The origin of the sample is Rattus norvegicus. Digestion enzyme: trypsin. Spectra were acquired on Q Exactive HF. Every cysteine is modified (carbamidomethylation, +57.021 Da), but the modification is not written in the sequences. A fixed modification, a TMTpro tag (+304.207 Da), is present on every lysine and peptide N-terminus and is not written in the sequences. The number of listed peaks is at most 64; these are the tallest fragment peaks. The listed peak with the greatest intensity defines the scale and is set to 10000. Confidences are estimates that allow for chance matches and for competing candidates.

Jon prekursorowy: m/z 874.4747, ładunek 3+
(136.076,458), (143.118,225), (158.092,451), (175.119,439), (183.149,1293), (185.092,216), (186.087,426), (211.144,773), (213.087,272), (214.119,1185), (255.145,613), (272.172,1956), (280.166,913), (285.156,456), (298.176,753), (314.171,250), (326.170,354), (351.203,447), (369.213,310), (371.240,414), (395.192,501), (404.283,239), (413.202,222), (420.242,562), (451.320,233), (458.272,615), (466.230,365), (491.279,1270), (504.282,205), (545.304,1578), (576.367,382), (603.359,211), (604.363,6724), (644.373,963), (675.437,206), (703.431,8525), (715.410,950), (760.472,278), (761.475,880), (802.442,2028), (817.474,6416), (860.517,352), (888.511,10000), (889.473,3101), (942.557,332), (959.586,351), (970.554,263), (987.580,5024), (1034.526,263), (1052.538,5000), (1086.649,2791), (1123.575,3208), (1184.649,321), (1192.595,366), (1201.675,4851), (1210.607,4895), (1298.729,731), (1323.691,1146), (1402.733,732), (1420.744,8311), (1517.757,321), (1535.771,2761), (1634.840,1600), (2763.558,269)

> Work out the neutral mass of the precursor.
2620.402 Da, from (m/z − 1.00728) × 3.

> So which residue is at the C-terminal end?
R, that is, arginine.

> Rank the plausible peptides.
DALVNAVVDPLSAYSSAVSSVPR, probability 99%

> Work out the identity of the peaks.
y1 at 175.119 | y2 at 272.172 | y3 at 371.240 | y4 at 458.272 | y5 at 545.304 | y6 at 644.373 | y7 at 715.410 | y8 at 802.442 | y9 at 889.473 | y10 at 1052.538 | y11 at 1123.575 | y12 at 1210.607 | y13 at 1323.691 | y14 at 1420.744 | y15 at 1535.771 | y16 at 1634.840 | b1 at 420.242 | b2 at 491.279 | b3 at 604.363 | b4 at 703.431 | b5 at 817.474 | b6 at 888.511 | b7 at 987.580 | b8 at 1086.649 | b9 at 1201.675 | b10 at 1298.729 | y1-NH3 at 158.092 | y2-NH3 at 255.145 | y10-H2O at 1034.526 | y12-H2O at 1192.595 | y14-H2O at 1402.733 | y15-H2O at 1517.757 | b7-NH3 at 970.554 | b9-NH3 at 1184.649 | a3 at 576.367 | a4 at 675.437 | a6 at 860.517 | a7 at 959.586 | int. PL-CO at 183.149 | int. DP-CO at 185.092 | int. NA at 186.087 | int. PL at 211.144 | int. DP at 213.087 | int. VN at 214.119 | int. PLS-H2O at 280.166 | int. VNA at 285.156 | int. PLS at 298.176 | int. VVD at 314.171 | int. DPL at 326.170 | int. PLSA at 369.213 | int. DPLS at 413.202 | immonium Y at 136.076

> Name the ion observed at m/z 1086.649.
m/z 1086.649 represents b8, namely the first 8 residues (DALVNAVV), charge 1+.

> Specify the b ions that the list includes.
b1, b2, b3, b4, b5, b6, b7, b8, b9 and b10.

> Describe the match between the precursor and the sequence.
With a calculated m/z of 874.4750, the error comes to -0.4 ppm.